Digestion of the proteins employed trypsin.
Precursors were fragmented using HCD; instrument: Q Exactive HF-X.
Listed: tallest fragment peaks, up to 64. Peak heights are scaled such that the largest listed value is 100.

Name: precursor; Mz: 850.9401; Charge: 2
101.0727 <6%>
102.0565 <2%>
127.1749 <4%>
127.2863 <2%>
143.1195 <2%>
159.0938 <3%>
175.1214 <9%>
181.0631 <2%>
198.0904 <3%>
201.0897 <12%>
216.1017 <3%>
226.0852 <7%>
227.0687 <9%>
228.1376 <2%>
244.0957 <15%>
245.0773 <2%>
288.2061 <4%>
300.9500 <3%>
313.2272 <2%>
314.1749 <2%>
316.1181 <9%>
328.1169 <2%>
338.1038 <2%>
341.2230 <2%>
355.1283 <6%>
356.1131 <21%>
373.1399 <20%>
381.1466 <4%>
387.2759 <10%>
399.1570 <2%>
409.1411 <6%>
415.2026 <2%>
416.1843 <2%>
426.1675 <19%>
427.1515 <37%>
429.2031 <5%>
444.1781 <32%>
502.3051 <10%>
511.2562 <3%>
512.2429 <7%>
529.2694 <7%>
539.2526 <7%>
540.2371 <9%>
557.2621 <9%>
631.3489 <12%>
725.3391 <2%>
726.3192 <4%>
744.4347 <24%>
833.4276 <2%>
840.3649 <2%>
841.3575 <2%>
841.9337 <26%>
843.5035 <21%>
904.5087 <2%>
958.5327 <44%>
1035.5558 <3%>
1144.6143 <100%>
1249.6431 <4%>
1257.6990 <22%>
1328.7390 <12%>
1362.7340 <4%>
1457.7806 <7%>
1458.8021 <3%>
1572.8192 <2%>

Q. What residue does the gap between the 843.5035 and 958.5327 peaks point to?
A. Taking the difference yields 115.0292, in agreement with aspartate (D), residue mass 115.0269.

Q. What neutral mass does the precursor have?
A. It is 1699.866 Da, since (m/z − 1.00728) × 2 gives that value.

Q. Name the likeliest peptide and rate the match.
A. QDEAIWDVLEDVIR
Estimated probability: 99%

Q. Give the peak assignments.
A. 175.1214: y1 | 288.2061: y2 | 387.2759: y3 | 502.3051: y4 | 631.3489: y5 | 744.4347: y6 | 843.5035: y7 | 958.5327: y8 | 1144.6143: y9 | 1257.6990: y10 | 1328.7390: y11 | 1457.7806: y12 | 1572.8192: y13 | 244.0957: b2 | 373.1399: b3 | 444.1781: b4 | 557.2621: b5 | 226.0852: b2-18 | 227.0687: b2-17 | 355.1283: b3-18 | 356.1131: b3-17 | 426.1675: b4-18 | 427.1515: b4-17 | 539.2526: b5-18 | 540.2371: b5-17 | 725.3391: b6-18 | 726.3192: b6-17 | 840.3649: b7-18 | 101.0727: a1 | 216.1017: a2 | 416.1843: a4 | 529.2694: a5 | 841.9337: prec-18^2+ | 201.0897: int. EA | 314.1749: int. EAI | 316.1181: int. DEA | 415.2026: int. IWD | 429.2031: int. DEAI | 102.0565: imm(E) | 159.0938: imm(W)

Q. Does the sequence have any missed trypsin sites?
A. No site was missed.